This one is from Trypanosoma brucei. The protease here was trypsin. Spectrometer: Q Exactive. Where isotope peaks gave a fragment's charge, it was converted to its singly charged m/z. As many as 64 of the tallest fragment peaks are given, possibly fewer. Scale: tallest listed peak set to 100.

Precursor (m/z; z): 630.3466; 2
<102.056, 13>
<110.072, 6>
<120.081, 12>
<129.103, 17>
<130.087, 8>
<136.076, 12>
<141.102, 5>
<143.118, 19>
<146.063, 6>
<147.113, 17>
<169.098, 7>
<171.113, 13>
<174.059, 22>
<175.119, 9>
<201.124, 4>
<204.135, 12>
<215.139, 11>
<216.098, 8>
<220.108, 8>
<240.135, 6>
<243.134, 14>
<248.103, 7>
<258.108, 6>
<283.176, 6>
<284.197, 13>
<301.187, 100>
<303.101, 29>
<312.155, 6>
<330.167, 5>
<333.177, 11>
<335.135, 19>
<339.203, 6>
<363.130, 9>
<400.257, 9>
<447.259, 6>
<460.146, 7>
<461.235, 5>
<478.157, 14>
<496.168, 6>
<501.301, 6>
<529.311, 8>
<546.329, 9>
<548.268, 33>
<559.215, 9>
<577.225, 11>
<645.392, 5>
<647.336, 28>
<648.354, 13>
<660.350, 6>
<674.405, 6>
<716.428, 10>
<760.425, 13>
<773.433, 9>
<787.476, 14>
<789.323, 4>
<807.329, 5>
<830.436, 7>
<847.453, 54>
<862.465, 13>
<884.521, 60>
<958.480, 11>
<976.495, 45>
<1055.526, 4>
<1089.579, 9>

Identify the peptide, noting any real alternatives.
GLIESIVSQGEK (99%)

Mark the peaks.
m/z 847.453: y8
m/z 976.495: y9
m/z 548.268: y5
m/z 647.336: y6
m/z 143.118: a2
m/z 147.113: y1
m/z 129.103: y1-H2O
m/z 171.113: b2
m/z 284.197: b3
m/z 760.425: y7
m/z 102.056: imm(E)
m/z 333.177: y3
m/z 958.480: y9-H2O
m/z 1089.579: y10
m/z 130.087: y1-NH3
m/z 312.155: internal IES-H2O
m/z 461.235: y4
m/z 330.167: internal IES

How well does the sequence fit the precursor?
Expected m/z 630.3457; deviation +1.4 ppm.